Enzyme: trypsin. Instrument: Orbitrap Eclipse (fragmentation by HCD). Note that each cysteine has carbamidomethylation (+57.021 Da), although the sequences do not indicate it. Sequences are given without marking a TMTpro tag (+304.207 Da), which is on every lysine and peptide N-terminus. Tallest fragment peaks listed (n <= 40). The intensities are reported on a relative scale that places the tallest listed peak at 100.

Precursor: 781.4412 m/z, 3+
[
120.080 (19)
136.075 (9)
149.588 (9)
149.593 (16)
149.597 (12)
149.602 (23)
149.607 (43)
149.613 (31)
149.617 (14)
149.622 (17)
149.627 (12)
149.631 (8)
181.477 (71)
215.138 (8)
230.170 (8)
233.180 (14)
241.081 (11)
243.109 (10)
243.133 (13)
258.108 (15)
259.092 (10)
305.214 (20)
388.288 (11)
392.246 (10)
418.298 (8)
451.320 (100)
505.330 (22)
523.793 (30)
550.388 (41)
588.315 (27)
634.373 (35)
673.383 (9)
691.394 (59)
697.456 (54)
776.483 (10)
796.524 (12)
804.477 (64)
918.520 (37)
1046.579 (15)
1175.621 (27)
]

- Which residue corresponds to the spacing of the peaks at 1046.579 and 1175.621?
  The gap equals 129.042 and corresponds to glutamate (E), which has a residue mass of 129.043.

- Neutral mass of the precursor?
  2341.302 Da, calculated as (m/z − 1.00728) × 3.

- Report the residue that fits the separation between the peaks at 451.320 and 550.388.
  For a gap of 99.068, the match is valine (V), with residue mass 99.068.

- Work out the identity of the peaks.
  y1 at 451.320, y2 at 550.388, y3 at 697.456, y4 at 796.524, b1 at 392.246, b2 at 505.330, b3 at 634.373, b4 at 691.394, b5 at 804.477, b6 at 918.520, b7 at 1046.579, b8 at 1175.621, b4-H2O at 673.383, a5 at 776.483, int. LE-CO at 215.138, int. EE-H2O at 241.081, int. NQ at 243.109, int. LE at 243.133, int. QE at 258.108, int. EE at 259.092, imm. F at 120.080, tag ion at 305.214

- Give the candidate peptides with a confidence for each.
  1) SLEGLNQELEEVFVK	0.99

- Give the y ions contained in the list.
  y1, y2, y3 and y4.

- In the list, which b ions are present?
  b1, b2, b3, b4, b5, b6, b7 and b8.

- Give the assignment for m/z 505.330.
  The ion at m/z 505.330 is b2, corresponding to the first 2 residues (SL), charge 1+.

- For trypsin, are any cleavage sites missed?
  No, none.